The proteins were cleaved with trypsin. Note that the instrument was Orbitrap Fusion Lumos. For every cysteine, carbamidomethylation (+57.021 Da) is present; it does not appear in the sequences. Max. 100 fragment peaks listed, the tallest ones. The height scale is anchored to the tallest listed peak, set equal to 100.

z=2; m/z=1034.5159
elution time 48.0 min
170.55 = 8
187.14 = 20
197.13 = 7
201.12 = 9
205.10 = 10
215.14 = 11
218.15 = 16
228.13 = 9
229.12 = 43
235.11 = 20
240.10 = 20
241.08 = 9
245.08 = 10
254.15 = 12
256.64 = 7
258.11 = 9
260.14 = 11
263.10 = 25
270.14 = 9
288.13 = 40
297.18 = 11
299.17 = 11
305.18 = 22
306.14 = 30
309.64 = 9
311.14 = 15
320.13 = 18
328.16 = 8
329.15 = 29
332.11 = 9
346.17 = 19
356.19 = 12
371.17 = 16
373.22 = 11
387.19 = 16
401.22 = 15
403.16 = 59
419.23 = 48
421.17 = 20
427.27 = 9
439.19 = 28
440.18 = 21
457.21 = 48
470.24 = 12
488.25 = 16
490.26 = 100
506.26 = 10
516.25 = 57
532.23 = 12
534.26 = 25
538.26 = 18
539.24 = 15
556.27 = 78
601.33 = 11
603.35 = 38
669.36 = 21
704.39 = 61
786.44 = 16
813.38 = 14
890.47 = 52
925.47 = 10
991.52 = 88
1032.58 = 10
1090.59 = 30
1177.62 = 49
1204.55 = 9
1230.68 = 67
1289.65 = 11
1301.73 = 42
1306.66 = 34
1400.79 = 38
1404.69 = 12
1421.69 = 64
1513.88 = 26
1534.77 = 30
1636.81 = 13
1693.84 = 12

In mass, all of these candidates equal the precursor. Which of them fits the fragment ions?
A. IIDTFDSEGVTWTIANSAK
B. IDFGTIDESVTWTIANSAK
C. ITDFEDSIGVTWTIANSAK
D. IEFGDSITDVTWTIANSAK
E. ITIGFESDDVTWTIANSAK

B. Looking at matched b and y ions, we get 10 for A, 15 for B, 10 for C, 10 for D and 10 for E.

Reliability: 99%
Peak annotations:
- y2, 218.15
- y3, 305.18
- y4, 419.23
- y5, 490.26
- y6, 603.35
- y7, 704.39
- y8, 890.47
- y9, 991.52
- y10, 1090.59
- y11, 1177.62
- y12, 1306.66
- y13, 1421.69
- y14, 1534.77
- b2, 229.12
- b5, 534.26
- b5-18, 516.25
- a2, 201.12
- a5, 506.26
- int TI-28, 187.14
- int TI-18, 197.13
- int FG, 205.10
- int TI, 215.14
- int DF-28, 235.11
- int DE, 245.08
- int TW-28, 260.14
- int DF, 263.10
- int TW, 288.13
- int IAN, 299.17
- int FGT, 306.14
- int DFG, 320.13
- int DES, 332.11
- int GTID, 387.19
- int WTI, 401.22
- int DFGT, 421.17
- int VTWT, 488.25